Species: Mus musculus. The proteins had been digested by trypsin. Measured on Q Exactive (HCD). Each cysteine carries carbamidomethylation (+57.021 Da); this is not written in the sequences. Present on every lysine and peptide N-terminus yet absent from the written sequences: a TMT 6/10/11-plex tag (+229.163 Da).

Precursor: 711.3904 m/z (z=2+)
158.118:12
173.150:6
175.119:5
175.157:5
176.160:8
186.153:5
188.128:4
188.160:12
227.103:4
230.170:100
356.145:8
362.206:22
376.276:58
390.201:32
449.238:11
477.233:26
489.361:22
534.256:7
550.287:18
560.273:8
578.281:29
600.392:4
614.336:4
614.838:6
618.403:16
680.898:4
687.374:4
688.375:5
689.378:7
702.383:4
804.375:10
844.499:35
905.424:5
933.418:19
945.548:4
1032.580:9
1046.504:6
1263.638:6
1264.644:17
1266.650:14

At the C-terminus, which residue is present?
Lysine, symbol K.

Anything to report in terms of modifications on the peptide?
No, none.

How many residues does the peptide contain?
Residue count: 8.

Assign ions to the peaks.
y1: 376.276
y2: 489.361
y3: 618.403
y5: 844.499
y6: 945.548
y7: 1032.580
b1: 390.201
b2: 477.233
b3: 578.281
b5: 804.375
b6: 933.418
b7: 1046.504
y3-H2O: 600.392
b3-H2O: 560.273
a1: 362.206
a2: 449.238
a3: 550.287
a6: 905.424
precursor-H2O 2+: 702.383
internal-PE: 227.103
internal-PEE: 356.145
whole tag: 230.170

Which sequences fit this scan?
CSTPEEIK
Confidence in the match: near certain

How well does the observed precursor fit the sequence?
From the calculated m/z, 711.3892, an error of +1.7 ppm follows.

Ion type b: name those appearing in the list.
b1, b2, b3, b5, b6 and b7.